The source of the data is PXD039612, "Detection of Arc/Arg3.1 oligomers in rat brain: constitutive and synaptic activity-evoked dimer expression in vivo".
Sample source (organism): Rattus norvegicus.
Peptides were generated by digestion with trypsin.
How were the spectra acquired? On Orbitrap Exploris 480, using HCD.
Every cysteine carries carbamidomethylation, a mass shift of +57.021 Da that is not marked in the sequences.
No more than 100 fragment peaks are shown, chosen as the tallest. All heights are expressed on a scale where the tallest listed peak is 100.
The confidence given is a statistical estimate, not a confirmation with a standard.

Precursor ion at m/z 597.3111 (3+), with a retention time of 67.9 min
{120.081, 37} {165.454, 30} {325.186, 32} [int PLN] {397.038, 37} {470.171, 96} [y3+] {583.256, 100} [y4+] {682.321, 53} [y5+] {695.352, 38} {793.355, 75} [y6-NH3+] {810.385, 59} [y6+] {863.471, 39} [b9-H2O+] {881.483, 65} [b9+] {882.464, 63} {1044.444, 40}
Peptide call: IPTPLNTSGVQVICM[Dioxidation]K
Reliability: 40%
Neutral mass: 1788.911 Da